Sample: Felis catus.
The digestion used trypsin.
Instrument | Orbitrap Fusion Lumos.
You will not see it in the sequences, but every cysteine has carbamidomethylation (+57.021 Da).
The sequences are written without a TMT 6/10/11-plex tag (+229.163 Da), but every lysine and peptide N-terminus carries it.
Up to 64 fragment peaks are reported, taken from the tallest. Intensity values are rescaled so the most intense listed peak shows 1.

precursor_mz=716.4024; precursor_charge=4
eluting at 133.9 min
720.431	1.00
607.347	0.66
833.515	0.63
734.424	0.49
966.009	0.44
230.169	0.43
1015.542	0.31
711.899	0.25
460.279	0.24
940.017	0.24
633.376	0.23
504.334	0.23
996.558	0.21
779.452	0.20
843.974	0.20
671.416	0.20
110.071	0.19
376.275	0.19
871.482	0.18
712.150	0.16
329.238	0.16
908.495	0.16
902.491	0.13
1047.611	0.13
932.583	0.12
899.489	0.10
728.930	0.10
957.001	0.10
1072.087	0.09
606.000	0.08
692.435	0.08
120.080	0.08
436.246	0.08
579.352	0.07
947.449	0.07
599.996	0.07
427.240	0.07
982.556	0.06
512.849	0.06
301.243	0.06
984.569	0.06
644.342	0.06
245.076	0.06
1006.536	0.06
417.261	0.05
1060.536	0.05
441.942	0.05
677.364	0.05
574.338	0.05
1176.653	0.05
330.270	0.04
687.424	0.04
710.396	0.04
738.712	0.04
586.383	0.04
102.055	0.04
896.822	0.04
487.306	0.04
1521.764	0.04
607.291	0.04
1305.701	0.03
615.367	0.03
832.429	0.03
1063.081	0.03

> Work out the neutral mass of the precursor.
M = (m/z − 1.00728) × 4 = 2861.580 Da.

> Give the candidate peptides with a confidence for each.
VMFLLVDEETDKLHTEQK
Estimated confidence: 0.99

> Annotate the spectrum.
102.06: Imm-E
110.07: Imm-H
120.08: Imm-F
230.17: whole tag
245.08: internal-DE
301.24: a1
329.24: b1
376.28: y1
427.24: y5-H2O^2
436.25: y5^2
460.28: b2
487.31: y2-NH3
504.33: y2
574.34: internal-TDK
579.35: a3
606.00: y11^3
607.35: b3
615.37: y3-H2O
633.38: y3
644.34: y12^3
671.42: y7^2
677.36: y13^3
687.42: internal-TDKL
692.44: a4
710.40: b14^3
711.90: parent-H2O^4
712.15: parent-NH3^4
720.43: b4
728.93: y8^2
734.42: y4
779.45: y9^2
833.52: b5
843.97: y10^2
871.48: y5
899.49: y11-H2O^2
908.50: y11^2
932.58: b6
940.02: b12^2
957.00: y12-H2O^2
966.01: y12^2
984.57: y6
996.56: b13^2
1006.54: y13-H2O^2
1015.54: y13^2
1047.61: b7
1063.08: y14-H2O^2
1072.09: y14^2
1176.65: b8
1305.70: b9
1521.76: b11

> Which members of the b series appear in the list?
b1, b2, b3, b4, b5, b6, b7, b8, b9, b11, b12, b13 and b14.

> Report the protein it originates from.
PDZ domain-containing protein (PDZK1, A0ABI7ZKX1), residues 282 to 299.

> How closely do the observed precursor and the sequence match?
That is an error of -0.4 ppm, since the calculated m/z is 716.4027.

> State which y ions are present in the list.
y1, y2, y3, y4, y5, y6, y7, y8, y9, y10, y11, y12, y13 and y14.